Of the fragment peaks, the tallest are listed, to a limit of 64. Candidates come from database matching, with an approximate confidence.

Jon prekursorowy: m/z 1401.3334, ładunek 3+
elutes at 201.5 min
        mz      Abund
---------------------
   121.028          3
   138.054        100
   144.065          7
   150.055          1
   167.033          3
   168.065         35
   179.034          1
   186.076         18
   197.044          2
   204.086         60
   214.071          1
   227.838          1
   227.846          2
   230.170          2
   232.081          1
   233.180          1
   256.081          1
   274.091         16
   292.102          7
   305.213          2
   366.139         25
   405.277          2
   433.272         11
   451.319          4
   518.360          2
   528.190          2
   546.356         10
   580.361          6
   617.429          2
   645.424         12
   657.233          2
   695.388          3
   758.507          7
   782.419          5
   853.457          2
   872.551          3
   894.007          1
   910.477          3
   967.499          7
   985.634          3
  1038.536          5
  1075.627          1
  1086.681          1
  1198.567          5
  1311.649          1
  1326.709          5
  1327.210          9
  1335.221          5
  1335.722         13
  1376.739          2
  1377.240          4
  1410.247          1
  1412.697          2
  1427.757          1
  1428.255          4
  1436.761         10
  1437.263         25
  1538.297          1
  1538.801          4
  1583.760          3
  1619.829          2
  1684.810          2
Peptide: [TMTpro]-QLVLNLTGNTLC[Carbamidomethyl]AGGASDEK[TMTpro] carrying about 1533 Da of N-glycan of unsettled composition
Est. probability: 0.90
Assignments: 138.054 -> ox HexNAc fragment | 204.086 -> ox HexNAc | 168.065 -> ox HexNAc-2H2O | 366.139 -> ox HexHexNAc | 1437.263 -> Y1++ isotope | 186.076 -> ox HexNAc-H2O | 274.091 -> ox NeuAc-H2O | 1335.722 -> Y0++ isotope | 645.424 -> b3 | 433.272 -> b1 | 1436.761 -> Y1++ | 546.356 -> b2 | 144.065 -> ox HexNAc fragment | 758.507 -> b4 | 292.102 -> ox NeuAc | 967.499 -> y7 | 580.361 -> y2 | 1335.221 -> Y0++ | 782.419 -> y4 | 1198.567 -> y9 | 1038.536 -> y8 | 451.319 -> y1 | 1538.801 -> Y2++ isotope | 872.551 -> b5 | 1583.760 -> y13 | 985.634 -> b6 | 910.477 -> y6 | 695.388 -> y3 | 1684.810 -> y14 | 617.429 -> a3 | 657.233 -> ox HexHexNAcNeuAc | 853.457 -> y5 | 1412.697 -> y11 | 305.213 -> tag ion | 518.360 -> a2 | 405.277 -> a1 | 528.190 -> ox Hex2HexNAc | 1311.649 -> y10 | 1086.681 -> b7 | 1538.297 -> Y2++

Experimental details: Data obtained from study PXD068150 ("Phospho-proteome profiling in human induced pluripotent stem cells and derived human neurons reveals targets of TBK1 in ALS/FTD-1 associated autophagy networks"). Species: Homo sapiens. The digest was prepared with trypsin. Fragmented using HCD.